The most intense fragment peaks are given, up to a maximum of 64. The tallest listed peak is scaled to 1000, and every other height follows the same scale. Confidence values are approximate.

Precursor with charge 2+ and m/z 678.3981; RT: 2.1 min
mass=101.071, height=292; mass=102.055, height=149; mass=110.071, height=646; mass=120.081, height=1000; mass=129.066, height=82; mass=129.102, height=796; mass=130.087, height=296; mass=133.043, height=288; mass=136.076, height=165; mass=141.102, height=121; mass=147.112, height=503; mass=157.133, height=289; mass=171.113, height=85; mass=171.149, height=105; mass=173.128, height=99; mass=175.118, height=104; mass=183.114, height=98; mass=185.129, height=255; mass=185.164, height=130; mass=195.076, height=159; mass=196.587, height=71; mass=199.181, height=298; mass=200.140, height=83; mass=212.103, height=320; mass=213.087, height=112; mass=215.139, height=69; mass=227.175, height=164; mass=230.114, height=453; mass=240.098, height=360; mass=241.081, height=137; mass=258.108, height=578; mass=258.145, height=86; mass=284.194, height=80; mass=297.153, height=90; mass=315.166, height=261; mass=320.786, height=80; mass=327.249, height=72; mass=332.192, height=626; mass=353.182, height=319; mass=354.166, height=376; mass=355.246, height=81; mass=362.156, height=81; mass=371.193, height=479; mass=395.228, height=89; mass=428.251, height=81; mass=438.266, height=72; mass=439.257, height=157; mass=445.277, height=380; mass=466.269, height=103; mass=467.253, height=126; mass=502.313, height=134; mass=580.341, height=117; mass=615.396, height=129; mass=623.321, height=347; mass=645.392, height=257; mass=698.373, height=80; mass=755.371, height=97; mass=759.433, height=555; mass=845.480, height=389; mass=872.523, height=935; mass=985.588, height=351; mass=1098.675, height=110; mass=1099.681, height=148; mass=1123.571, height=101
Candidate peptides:
1. QELILNSIIGQK (99%)
Formula: C60H106N16O19; Precursor neutral mass: 1354.782 Da; Order taken from the database: Q1-E2, S7-I8, G10-Q11
Fragment annotation:
y8: 872.52
y1-18: 129.10
y3: 332.19
b2: 258.11
y7: 759.43
y1: 147.11
b3: 371.19
a2: 230.11
y4: 445.28
b3-17: 354.17
b2-18: 240.10
b3-18: 353.18
int(LI-28): 199.18
y1-17: 130.09
a1: 101.07
y3-17: 315.17
y6: 645.39
int(LI): 227.18
immonium E: 102.06
y10 iso1: 1099.68
b2-17: 241.08
b4-17: 467.25
y10: 1098.68
b4-18: 466.27
y2-17: 258.15
int(IG): 171.11
y4-17: 428.25
int(IIG): 284.19

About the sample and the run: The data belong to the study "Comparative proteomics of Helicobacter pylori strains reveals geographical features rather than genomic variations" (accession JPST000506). Conditions of this sample: organism: Helicobacter pylori. Digestion of the proteins employed trypsin.